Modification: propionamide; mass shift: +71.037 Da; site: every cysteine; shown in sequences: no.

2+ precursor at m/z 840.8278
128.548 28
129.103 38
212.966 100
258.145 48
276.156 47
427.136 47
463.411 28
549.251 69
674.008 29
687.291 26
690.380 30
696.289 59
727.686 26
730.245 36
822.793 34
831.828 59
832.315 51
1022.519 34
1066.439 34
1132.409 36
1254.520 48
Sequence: CDHSTDCLDGTDEK, fairly confident
Modifications: only the fixed ones
Molecular formula: C64H101N19O30S2
Monoisotopic mass: 1679.6403 Da
Error: +0.4 ppm
Cleavages seen: 6 of 13
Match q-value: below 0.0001
Observed mass: 1679.641 Da
Residues the ladder does not order: C1-D2, S4-T5, C7-D9, G10-D12, E13-K14
Fragment assignments: 129.103 = y1-H2O; 258.145 = y2-H2O; 276.156 = y2; 427.136 = b3; 549.251 = y5; 687.291 = y12-H2O²⁺; 696.289 = y12²⁺; 730.245 = b6; 831.828 = precursor-H2O²⁺; 832.315 = precursor-NH3²⁺; 1066.439 = y9; 1132.409 = b9; 1254.520 = y11

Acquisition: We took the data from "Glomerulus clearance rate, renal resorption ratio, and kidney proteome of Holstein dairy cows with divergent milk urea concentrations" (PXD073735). The biological material was derived from Bos taurus. The proteins were cleaved with trypsin. For these measurements the instrument was Q Exactive HF.